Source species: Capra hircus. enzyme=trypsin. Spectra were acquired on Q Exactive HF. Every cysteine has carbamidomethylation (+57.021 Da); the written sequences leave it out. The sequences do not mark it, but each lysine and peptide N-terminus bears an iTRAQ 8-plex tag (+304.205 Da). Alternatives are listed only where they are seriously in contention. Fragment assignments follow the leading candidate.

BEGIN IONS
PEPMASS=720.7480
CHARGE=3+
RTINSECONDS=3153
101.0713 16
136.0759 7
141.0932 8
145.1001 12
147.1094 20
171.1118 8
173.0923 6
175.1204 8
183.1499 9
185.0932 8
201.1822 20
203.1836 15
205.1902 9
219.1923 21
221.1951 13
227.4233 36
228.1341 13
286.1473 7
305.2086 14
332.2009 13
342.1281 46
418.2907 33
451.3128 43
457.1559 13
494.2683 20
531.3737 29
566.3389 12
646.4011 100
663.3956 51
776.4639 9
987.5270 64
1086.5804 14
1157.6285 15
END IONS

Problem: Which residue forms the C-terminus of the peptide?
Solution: Lysine, i.e. K.

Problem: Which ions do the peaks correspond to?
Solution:
mz,ion
101.0713,immonium Q
171.1118,internal VA
228.1341,internal VQ
305.2086,tag ion
332.2009,y3^2
342.1281,internal DPE
418.2907,b1
451.3128,y1
531.3737,b2
566.3389,y2
646.4011,b3
663.3956,y3
776.4639,y4
987.5270,b6
1086.5804,b7
1157.6285,b8

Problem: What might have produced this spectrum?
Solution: LLDPEDVAVQLPDK, secure, 99%

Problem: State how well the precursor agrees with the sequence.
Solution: Calculation gives m/z 720.7506, hence an error of -3.6 ppm.